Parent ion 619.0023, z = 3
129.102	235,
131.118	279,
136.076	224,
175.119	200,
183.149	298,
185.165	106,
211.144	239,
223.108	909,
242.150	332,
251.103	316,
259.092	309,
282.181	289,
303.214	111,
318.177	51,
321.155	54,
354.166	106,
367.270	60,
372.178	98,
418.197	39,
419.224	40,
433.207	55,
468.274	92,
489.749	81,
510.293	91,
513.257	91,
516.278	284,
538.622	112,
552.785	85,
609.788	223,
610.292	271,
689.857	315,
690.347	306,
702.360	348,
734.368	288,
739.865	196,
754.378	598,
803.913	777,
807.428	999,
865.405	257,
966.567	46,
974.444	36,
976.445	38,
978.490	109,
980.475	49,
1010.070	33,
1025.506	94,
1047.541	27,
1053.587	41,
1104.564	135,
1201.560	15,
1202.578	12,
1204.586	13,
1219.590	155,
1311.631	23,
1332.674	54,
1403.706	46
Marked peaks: 807.43 = y15^2, 702.36 = y13^2, 242.15 = b2, 282.18 = int(PLA), 129.10 = y1-18, 1219.59 = y11, 1104.56 = y10, 538.62 = y15^3, 303.21 = y2, 510.29 = int(PLAID), 552.79 = y10^2, 1332.67 = y12, 1403.71 = y13, 1047.54 = y9
Ranking: {"IQPLAIDGGSKDEIDRK": "good, 90%"}
Modifications: none
Elemental formula: C79H135N23O28
Mass error: +0.2 ppm
Matched intensity: 28%
Bonds covered: 7 of 16
Source protein: DNA repair and recombination protein RAD54-like (Rad54l, P70270)
Organism: Mus musculus
Precursor neutral mass: 1853.985 Da
Order not fixed by the main ion series: I1-Q2, P3-L4, G9-D15, R16-K17

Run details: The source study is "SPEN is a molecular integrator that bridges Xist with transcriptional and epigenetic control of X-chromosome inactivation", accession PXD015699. The biological material was derived from Mus musculus. The sample: material: nuclear extract; extract: GFP-trap immunoprecipitate. Proteolysis was carried out with trypsin. For these measurements the instrument was Q Exactive HF-X and fragmentation was done by HCD.